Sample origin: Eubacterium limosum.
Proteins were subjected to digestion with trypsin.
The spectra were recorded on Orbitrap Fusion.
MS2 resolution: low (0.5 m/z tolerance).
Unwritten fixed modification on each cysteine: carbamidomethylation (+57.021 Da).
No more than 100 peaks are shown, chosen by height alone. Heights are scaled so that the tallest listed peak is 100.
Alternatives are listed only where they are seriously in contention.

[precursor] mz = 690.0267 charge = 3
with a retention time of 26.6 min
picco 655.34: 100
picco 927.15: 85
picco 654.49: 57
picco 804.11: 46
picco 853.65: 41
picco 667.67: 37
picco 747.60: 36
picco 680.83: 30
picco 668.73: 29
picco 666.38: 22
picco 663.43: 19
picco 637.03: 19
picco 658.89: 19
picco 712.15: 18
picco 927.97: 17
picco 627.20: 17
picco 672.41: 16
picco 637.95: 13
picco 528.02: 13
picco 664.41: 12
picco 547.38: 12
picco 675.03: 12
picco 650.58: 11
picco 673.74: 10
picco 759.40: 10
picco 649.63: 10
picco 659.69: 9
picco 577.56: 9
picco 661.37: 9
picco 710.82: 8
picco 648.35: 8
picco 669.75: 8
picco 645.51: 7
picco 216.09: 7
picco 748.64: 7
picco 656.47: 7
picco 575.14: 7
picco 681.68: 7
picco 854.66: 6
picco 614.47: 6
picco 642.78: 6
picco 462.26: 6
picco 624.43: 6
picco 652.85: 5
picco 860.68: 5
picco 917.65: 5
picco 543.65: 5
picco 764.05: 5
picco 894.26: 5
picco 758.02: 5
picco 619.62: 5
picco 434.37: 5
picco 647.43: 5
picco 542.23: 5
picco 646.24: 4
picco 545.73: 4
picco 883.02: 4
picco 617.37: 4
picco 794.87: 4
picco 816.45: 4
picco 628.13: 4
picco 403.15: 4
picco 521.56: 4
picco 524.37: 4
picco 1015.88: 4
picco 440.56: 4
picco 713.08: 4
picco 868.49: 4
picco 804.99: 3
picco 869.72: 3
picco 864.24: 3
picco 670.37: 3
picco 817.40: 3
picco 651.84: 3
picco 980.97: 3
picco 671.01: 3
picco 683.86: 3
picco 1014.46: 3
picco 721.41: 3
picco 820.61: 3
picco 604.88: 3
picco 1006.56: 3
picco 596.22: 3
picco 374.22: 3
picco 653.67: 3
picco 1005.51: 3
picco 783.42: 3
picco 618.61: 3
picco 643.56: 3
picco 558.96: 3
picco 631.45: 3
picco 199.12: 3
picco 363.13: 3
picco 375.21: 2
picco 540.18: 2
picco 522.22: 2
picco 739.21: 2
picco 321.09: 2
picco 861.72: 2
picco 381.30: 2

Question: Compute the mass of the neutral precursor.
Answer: Mass (neutral) 2067.058 Da, computed as (m/z − 1.00728) × 3.

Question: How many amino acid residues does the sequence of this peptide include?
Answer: The peptide has 20 residues.

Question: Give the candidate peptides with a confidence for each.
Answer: SQM[Oxidation]VLALGVVHSGQAAEAQR, confident

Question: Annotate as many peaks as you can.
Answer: 216.09 b2; 363.13 b3; 374.22 y3; 462.26 b4; 528.02 y10^2+; 547.38 a5; 577.56 y11^2+; 627.20 y12^2+ or y6-H2O; 655.34 y13^2+; 661.37 y19^3+; 712.15 y14^2+; 747.60 y15^2+; 759.40 b7; 804.11 y16^2+; 816.45 b8; 853.65 y17^2+; 927.15 y18^2+